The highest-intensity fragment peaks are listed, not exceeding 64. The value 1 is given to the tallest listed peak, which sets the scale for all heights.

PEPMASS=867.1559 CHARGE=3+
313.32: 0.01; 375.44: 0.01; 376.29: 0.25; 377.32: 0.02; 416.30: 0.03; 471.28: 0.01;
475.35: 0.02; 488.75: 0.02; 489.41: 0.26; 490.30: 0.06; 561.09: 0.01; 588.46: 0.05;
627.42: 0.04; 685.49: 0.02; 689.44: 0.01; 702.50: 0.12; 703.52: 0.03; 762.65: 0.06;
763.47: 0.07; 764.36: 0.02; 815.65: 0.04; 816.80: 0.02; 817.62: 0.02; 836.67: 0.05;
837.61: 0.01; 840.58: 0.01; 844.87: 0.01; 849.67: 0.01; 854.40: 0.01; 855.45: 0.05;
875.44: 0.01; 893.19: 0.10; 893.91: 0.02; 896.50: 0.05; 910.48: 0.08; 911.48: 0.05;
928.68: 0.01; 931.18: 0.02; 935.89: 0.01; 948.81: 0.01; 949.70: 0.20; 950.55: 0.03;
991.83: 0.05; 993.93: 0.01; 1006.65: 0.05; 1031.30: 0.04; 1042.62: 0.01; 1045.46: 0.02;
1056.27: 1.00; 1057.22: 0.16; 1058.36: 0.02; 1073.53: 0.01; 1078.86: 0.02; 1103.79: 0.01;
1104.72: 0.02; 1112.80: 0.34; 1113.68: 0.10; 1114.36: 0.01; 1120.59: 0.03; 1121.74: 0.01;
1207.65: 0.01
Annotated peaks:
- 376.29: y1
- 489.41: y2
- 588.46: y3
- 702.50: y4
- 815.65: y5
- 416.30: b1
- 627.42: b3
- 910.48: b6
- 1120.59: b8
- 1207.65: b9
- 893.19: b14++
- 949.70: b15++
- 1006.65: b16++
- 1056.27: b17++
- 1112.80: b18++
- 685.49: y4-NH3
- 377.32: y1 13C
- 490.30: y2 13C
- 703.52: y4 13C
- 816.80: y5 13C
- 911.48: b6 13C
- 1121.74: b8 13C
ID: (+229.16)-WPNPDAPISSTFELINVIK(+229.16) - high, 99%
PTMs: a TMT 6/10/11-plex tag on the N-terminus and a TMT 6/10/11-plex tag on K19; Monoisotopic mass: 2598.4463 Da; Error: -0.2 ppm; Share of listed intensity explained: 72%; Cleavages seen: 10 of 18; Source protein: Receptor-type tyrosine-protein phosphatase gamma (PTPRG, P23470); Residues: 1319-1337; Taxon: Homo sapiens; Order not shown by the fragments: P2-N3, P4-A6, P7-I8, S10-L14

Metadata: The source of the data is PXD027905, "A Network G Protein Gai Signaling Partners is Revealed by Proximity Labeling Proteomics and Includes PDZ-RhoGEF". Organism: Homo sapiens. Protease used: trypsin. Note that the data were acquired on Orbitrap Fusion with CID fragmentation. Low-resolution MS/MS; allow 0.5 m/z on fragment masses.